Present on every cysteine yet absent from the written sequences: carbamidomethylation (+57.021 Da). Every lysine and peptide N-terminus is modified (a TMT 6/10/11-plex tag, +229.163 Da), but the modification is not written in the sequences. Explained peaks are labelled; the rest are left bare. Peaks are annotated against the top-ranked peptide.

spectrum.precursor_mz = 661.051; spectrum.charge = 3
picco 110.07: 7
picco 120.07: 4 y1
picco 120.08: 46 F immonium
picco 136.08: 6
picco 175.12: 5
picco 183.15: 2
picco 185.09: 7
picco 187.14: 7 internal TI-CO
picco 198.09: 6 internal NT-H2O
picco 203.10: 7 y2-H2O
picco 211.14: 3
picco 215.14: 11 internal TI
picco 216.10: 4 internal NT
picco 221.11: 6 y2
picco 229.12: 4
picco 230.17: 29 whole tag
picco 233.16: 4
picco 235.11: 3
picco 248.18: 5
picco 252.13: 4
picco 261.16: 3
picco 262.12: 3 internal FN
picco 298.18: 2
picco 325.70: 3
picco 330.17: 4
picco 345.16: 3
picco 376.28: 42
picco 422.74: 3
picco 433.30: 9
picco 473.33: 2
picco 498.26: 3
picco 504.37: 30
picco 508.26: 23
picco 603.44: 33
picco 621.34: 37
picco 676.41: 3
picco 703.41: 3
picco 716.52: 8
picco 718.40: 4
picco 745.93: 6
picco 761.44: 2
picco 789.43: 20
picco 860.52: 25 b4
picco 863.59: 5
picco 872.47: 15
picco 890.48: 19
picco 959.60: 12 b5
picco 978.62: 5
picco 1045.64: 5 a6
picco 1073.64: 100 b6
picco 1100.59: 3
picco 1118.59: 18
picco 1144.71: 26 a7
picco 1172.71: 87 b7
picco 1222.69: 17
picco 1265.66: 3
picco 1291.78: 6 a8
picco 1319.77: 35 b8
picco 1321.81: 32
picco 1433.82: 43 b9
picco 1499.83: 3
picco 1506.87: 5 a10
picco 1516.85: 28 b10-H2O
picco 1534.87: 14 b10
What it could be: {"KGTDVNVFNTILTT": "99%"}
Modifications: only the fixed ones
Chemical formula: C83[13C]8H151N19[15N]2O27
Share of listed intensity explained: 55%
Backbone bonds with an ion: 9 of 13
Species: Homo sapiens
Specificity: one end was not made by the enzyme
Order taken from the database: K1-D4

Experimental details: Sample source (organism): Homo sapiens. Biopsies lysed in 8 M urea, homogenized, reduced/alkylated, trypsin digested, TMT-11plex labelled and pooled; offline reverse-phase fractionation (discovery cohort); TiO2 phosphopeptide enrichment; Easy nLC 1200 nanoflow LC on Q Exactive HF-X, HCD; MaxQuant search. Sample conditions: material: esophageal biopsy; multiplexed: Barrett's esophagus, paired adjacent normal and non-Barrett's control biopsies. Digestion of the proteins employed trypsin. Data were collected on Q Exactive HF-X. The peak lists were processed by MaxQuant, which moves fragments of known charge to their 1+ m/z.